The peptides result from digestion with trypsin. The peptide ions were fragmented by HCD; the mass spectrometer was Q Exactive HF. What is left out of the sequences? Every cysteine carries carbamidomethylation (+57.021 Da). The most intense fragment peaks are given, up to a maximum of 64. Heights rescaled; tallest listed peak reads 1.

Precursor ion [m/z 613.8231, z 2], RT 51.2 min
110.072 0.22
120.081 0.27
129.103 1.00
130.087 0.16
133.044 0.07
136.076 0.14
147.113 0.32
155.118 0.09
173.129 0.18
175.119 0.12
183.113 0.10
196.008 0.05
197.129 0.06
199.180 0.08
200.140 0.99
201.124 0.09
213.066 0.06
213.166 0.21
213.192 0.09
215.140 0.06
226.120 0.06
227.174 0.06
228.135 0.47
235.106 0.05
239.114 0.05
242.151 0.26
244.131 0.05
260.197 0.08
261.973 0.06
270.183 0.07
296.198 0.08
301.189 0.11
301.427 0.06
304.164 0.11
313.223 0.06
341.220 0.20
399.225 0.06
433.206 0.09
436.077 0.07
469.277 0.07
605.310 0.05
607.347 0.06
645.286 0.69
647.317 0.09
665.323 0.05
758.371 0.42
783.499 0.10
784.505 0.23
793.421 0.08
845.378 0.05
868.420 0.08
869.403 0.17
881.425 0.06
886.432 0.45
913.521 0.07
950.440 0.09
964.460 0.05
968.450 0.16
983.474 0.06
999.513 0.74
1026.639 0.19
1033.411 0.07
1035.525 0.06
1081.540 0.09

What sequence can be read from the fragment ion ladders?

At charge 2+, a precursor m/z of 613.8231 gives a neutral mass of 1225.632 Da.

y ladder as read from the C-terminus, with water plus a proton (19.018) as the base:
y1 175.119: +156.101 = R
y2 304.164: +129.045 = E
y3 433.206: +129.042 = E
y5 645.286: +212.080 = tentatively D + P, order unknown
y6 758.371: +113.085 = L/I
y7 886.432: +128.061 = Q
y8 999.513: +113.081 = L/I
Last y -> MH+ (whole peptide): 227.13 = tentatively A + R, or L/I + N, or Q + V, order unknown

Take a proton (1.007) as the start and read the b series from the N-terminus:
b2 228.135: +227.128 = tentatively A + R, or L/I + N, or Q + V, order unknown
b3 341.220: +113.085 = L/I
b4 469.277: +128.057 = Q

From these steps alone: <227.128>LQL<212.080>EER. Mass does not tell L from I, so L stands for either.

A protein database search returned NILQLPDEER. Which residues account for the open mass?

- NI: calculated 227.127, observed 227.128
- PD: calculated 212.080, observed 212.080
Its calculated mass is 1225.630 Da, and the precursor gives 1225.632.

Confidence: very strong, 99%
Peaks accounted for: {"y1": 175.12, "int IL-CO": 199.18, "a2": 200.14, "int IL": 227.17, "b2": 228.14, "int LQ": 242.15, "y2": 304.16, "a3": 313.22, "b3": 341.22, "y3": 433.21, "b4": 469.28, "precursor-NH3(2+)": 605.31, "y5": 645.29, "y6": 758.37, "y7-H2O": 868.42, "y7-NH3": 869.40, "y7": 886.43, "y8": 999.51}